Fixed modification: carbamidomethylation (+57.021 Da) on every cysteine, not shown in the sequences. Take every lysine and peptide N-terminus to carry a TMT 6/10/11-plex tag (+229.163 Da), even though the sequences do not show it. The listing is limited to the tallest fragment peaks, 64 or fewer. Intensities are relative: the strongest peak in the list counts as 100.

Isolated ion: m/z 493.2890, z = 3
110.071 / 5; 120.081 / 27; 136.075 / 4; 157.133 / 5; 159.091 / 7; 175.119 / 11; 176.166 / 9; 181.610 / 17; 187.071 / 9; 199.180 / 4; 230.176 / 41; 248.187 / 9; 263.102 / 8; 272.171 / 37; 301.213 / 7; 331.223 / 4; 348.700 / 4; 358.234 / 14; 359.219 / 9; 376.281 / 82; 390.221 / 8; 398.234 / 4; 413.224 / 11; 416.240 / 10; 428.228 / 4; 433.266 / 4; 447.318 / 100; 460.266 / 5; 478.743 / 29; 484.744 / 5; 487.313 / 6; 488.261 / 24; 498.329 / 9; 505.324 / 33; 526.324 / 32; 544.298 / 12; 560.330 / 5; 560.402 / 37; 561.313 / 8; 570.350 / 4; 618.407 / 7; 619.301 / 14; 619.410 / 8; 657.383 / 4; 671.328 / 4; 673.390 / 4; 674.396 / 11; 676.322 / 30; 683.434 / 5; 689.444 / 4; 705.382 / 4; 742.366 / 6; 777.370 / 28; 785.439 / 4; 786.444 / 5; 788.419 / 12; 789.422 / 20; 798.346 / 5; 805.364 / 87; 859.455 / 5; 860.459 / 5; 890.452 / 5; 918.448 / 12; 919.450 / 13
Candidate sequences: {"EEMGEILAK": "99%"}
Chemical formula: C59[13C]8H114N12[15N]2O20S; Precursor error: +12.7 ppm; Explained intensity: 47%; Bond coverage: 8 of 8; Protein: Signal recognition particle receptor FtsY (ftsY, P10121); Observed mass: 1476.845 Da
Explained peaks: 376.281 (y1), 447.318 (y2), 560.402 (y3), 560.330 (y8(2+)), 359.219 (b1), 488.261 (b2), 619.301 (b3), 676.322 (b4), 805.364 (b5), 918.448 (b6), 331.223 (a1), 460.266 (a2), 777.370 (a5), 890.452 (a6), 919.450 (b6+i)

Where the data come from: The sample material stems from Escherichia coli. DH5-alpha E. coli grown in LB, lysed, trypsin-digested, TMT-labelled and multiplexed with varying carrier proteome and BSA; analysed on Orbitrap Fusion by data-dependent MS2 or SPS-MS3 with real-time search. Recorded for this sample: strain: DH5-alpha; material: cell lysate digest; medium: LB broth. Protein digestion was performed with trypsin. Instrument: Orbitrap Fusion, HCD.